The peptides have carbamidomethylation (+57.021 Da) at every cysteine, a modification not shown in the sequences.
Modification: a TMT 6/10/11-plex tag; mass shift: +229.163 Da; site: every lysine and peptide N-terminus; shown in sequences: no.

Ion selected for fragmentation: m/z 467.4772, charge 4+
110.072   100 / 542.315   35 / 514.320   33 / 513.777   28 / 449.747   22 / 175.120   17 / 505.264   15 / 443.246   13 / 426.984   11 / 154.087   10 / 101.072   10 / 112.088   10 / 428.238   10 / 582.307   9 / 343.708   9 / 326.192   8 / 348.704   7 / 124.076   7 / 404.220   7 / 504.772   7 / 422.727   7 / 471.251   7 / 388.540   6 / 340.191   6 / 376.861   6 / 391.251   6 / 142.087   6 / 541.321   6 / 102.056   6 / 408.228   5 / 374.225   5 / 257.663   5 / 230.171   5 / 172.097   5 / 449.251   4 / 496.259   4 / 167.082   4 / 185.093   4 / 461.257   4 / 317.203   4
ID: SGS[Phospho]VHQM[Oxidation]EQLNRR
Conf.: high
Modifications: phosphorylation on S3 and oxidation on M7 | Formula: C69[13C]4H125N25[15N]O27PS | Calculated mass: 1865.8770 Da | Mass error: +1.4 ppm | Bonds covered: 5 of 12 | Protein match: E3 ubiquitin-protein ligase HECW1 (Hecw1, Q8K4P8) | Position in protein: 869-881 | Measured neutral mass: 1865.880 Da | Order not shown by the fragments: S3-M7, Q9-R12
Fragment assignments: 110.072 = imm. H, 542.315 = b4-H3PO4+, 175.120 = y1+, 443.246 = b3-H3PO4+, 101.072 = imm. Q, 112.088 = imm. R-NH3, 428.238 = y3-NH3+, 343.708 = y5++, 404.220 = b6-H3PO4++, 340.191 = b5-H3PO4++, 541.321 = y4-NH3+, 102.056 = imm. E, 408.228 = y6++, 374.225 = b2+, 230.171 = whole tag, 317.203 = b1+

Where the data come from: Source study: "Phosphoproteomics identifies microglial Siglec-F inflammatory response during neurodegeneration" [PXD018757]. Sample from Mus musculus. Conditions of this sample: method: TMT labelled, phosphopeptide enrichment, LC-MS/MS. The digestion used trypsin. Fragmentation: HCD.